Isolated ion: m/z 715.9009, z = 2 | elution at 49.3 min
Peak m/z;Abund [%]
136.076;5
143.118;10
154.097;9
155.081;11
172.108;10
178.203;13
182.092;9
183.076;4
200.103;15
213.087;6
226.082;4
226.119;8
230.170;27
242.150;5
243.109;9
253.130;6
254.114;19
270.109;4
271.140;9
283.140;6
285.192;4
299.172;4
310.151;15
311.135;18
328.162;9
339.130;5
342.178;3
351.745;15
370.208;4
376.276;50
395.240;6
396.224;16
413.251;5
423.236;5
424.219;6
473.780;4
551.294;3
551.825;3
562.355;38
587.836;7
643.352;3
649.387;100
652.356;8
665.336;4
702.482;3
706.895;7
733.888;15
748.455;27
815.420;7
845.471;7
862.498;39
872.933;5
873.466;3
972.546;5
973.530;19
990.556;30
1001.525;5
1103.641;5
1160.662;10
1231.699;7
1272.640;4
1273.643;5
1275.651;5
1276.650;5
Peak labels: [(376.276, "y1+ +K(tmt)"), (562.355, "y2+ +W"), (649.387, "y3+ +S"), (748.455, "y4+ +V"), (862.498, "y5+ +N"), (990.556, "y6+ +Q"), (1103.641, "y7+ +I"), (1160.662, "y8+ +G"), (1231.699, "y9+ +A"), (200.103, "b2+ +QA"), (271.140, "b3+ +A"), (328.162, "b4+ +G"), (845.471, "y5-NH3+"), (972.546, "y6-H2O+"), (973.530, "y6-NH3+"), (643.352, "y10-NH3++"), (182.092, "b2-H2O+"), (183.076, "b2-NH3+"), (253.130, "b3-H2O+"), (254.114, "b3-NH3+"), (310.151, "b4-H2O+"), (311.135, "b4-NH3+"), (423.236, "b5-H2O+"), (424.219, "b5-NH3+"), (551.294, "b6-H2O+"), (665.336, "b7-H2O+"), (172.108, "a2+"), (706.895, "precursor-H2O++"), (242.150, "int. IQ"), (243.109, "int. QN"), (299.172, "int. GIQ"), (342.178, "int. QNV"), (370.208, "int. AGIQ"), (230.170, "whole tag")]
Plausible peptides: {"QAAGIQNVSWK(tmt)": "high"}
PTMs: a TMT 6/10/11-plex tag on K11
Elemental formula: C61[13C]4H104N17[15N]O18
Theoretical neutral mass: 1429.7881 Da
Cleavages seen: 9 of 10
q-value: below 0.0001
From protein: Ubiquinone biosynthesis monooxygenase COQ6, mitochondrial (Coq6, Q8R1S0)
Protein's organism: Mus musculus
Order taken from the database: Q1-A2

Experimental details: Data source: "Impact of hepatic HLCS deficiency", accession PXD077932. Source species: Mus musculus. Conditions of this sample: run type: fraction series; material: liver; genotype: Hlcs floxed; time: 24 h fasted; tmt mix: eGFP-injected control and iCre-injected Hlcs liver knockout; fraction: 13. Protease: trypsin. Spectra were recorded on Orbitrap Fusion Lumos using HCD fragmentation.